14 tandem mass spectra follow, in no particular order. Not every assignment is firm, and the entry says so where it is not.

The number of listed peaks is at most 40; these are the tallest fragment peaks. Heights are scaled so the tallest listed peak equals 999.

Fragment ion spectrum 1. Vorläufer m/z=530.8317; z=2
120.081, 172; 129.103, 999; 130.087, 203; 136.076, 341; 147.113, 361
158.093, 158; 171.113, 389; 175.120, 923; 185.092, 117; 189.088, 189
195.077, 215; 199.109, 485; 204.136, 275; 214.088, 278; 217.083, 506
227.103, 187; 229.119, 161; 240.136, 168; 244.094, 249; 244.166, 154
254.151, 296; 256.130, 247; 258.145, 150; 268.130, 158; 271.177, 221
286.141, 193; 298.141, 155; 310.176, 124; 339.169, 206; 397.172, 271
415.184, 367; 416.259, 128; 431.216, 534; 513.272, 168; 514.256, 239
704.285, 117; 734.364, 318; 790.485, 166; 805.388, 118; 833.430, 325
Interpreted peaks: no assignments
Proposed peptide: no confident match

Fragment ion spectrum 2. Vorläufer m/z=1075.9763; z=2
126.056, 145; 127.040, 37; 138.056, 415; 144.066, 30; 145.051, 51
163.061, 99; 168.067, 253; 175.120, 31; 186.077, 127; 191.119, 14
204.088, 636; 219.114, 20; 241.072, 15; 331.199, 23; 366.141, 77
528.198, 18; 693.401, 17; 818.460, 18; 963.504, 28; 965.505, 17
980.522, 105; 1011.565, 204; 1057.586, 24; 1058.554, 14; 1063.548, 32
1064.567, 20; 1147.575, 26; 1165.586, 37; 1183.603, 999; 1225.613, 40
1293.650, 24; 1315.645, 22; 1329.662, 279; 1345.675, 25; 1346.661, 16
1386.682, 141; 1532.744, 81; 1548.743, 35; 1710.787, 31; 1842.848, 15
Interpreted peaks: no assignments
Proposed peptide: not identified

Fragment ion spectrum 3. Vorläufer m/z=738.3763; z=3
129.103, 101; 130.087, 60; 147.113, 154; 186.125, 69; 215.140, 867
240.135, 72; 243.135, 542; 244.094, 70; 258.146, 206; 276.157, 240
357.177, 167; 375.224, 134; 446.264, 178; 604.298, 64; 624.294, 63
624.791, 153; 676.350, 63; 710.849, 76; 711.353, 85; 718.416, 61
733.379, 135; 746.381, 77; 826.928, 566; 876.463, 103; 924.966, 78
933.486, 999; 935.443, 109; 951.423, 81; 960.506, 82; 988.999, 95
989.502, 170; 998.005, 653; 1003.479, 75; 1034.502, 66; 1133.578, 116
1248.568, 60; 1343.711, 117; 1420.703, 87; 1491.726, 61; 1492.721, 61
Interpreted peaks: no assignments
Proposed peptide: unknown

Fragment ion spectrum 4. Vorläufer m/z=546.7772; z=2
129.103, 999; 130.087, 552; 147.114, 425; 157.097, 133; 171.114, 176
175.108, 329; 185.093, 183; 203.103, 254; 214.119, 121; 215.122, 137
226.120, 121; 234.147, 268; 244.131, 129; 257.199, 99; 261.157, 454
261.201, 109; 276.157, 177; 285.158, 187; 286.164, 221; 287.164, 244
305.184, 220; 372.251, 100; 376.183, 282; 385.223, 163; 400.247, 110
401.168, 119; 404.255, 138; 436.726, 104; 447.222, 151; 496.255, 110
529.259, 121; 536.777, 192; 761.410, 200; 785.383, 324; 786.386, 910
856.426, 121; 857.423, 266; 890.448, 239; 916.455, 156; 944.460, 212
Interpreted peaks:
y1 147.114
y2 276.157
y7 761.410
y8 890.448
y9++ 496.255
b2 203.103
y1-H2O 129.103
y1-NH3 130.087
y8-H2O++ 436.726
b2-H2O 185.093
a2 175.108
Proposed peptide: TTEVGIESEK - probable

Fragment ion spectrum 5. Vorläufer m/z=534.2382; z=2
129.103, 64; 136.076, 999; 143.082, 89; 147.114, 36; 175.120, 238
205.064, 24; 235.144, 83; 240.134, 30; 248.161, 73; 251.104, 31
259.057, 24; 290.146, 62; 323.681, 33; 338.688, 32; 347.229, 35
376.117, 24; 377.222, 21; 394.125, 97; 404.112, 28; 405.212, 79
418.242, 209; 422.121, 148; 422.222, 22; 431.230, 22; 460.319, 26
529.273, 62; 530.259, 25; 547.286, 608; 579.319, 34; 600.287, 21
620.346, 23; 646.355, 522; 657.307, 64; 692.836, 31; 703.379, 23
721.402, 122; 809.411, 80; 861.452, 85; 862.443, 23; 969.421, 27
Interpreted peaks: no assignments
Proposed peptide: no reliable match

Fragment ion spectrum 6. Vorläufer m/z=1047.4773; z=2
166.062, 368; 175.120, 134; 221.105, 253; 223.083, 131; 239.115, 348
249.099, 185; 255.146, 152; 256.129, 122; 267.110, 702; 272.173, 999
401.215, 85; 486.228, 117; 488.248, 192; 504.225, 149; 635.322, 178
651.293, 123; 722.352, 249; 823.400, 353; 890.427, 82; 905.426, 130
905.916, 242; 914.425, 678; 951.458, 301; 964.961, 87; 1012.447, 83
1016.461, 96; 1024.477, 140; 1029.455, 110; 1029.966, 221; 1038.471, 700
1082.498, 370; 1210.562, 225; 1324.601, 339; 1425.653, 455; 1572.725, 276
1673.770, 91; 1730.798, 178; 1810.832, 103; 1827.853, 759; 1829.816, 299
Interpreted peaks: no assignments
Proposed peptide: unassigned

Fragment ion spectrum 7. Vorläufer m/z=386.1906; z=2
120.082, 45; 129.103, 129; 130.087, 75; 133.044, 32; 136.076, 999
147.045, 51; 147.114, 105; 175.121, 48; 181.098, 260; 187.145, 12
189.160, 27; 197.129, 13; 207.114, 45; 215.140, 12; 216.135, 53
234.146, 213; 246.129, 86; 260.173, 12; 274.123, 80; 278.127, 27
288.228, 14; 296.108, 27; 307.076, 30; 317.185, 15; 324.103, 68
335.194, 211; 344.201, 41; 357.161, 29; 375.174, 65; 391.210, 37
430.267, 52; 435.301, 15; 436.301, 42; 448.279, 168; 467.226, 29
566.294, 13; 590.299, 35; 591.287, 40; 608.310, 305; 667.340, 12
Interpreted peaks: no assignments
Proposed peptide: no confident match

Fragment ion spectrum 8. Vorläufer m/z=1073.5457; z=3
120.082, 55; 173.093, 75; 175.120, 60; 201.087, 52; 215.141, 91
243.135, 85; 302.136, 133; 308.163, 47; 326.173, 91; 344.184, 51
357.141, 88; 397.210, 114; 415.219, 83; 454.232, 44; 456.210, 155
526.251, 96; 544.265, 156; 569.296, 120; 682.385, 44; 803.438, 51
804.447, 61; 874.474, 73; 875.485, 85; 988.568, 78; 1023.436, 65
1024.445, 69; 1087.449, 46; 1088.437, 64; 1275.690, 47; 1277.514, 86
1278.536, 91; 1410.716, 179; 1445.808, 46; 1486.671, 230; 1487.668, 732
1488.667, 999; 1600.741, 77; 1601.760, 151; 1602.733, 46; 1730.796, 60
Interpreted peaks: no assignments
Proposed peptide: not identified

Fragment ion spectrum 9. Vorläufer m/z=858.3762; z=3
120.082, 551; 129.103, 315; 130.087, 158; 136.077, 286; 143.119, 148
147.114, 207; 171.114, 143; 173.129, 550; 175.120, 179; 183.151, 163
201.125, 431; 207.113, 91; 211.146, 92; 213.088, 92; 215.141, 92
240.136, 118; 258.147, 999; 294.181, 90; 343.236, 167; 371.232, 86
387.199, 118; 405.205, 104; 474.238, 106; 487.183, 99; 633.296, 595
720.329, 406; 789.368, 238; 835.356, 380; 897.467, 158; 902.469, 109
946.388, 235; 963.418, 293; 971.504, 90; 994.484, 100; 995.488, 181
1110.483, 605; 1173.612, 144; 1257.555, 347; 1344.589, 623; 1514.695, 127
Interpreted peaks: no assignments
Proposed peptide: none found

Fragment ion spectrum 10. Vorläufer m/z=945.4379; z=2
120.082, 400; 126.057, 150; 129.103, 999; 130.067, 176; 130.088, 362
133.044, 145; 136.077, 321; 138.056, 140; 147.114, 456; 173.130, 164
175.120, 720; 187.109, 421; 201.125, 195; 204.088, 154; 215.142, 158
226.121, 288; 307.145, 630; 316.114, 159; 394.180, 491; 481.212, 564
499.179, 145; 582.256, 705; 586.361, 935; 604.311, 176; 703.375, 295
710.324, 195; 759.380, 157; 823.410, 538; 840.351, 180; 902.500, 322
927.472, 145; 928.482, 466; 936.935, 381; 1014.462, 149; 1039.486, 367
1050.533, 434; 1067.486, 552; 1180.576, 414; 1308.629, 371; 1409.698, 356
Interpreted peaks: no assignments
Proposed peptide: no peptide assigned

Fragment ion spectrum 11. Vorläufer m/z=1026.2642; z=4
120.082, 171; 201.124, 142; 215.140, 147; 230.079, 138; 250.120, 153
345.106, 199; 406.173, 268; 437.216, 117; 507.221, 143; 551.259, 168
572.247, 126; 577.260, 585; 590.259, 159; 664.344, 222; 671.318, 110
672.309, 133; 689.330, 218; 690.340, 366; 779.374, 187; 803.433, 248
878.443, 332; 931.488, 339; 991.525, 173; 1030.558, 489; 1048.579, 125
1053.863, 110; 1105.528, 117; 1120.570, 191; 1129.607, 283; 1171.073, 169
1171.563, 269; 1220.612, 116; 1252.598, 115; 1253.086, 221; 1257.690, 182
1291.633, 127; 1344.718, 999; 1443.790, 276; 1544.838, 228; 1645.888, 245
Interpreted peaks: no assignments
Proposed peptide: no peptide assigned

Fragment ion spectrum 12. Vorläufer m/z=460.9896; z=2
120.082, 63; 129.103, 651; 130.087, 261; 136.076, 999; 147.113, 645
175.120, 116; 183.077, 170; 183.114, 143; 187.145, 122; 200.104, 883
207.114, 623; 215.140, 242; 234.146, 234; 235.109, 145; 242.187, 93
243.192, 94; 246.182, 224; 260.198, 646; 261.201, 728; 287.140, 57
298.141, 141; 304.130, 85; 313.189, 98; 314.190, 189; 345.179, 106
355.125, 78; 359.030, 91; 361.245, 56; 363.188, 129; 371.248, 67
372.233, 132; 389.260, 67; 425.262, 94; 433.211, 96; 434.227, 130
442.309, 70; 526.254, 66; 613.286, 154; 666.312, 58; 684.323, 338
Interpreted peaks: no assignments
Proposed peptide: unassigned

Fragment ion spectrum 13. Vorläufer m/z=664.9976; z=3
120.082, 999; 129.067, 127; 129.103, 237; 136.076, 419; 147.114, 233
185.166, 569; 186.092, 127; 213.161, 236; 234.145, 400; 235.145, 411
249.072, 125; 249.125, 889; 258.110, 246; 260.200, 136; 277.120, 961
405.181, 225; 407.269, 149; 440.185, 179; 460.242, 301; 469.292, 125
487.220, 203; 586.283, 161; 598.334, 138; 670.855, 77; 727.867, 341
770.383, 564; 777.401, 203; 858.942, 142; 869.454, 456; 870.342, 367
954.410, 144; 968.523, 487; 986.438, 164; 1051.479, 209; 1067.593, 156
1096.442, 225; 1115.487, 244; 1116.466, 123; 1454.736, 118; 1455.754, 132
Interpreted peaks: no assignments
Proposed peptide: no confident match

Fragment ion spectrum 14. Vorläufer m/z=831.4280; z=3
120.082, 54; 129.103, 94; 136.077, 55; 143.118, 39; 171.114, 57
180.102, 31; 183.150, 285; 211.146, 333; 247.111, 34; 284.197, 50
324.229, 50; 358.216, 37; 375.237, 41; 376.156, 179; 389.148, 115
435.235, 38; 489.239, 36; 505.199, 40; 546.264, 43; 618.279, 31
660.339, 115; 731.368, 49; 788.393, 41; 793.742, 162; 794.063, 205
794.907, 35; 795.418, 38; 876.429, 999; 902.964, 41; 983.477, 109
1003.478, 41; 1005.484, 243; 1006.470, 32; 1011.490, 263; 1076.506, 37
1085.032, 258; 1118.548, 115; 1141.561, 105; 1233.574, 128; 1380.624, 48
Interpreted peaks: no assignments
Proposed peptide: unassigned

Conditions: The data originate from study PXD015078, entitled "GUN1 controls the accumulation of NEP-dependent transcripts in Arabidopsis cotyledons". The sample derives from Arabidopsis thaliana. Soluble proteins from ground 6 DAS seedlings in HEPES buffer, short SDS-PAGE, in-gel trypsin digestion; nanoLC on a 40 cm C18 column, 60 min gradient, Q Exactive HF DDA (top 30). enzyme=trypsin.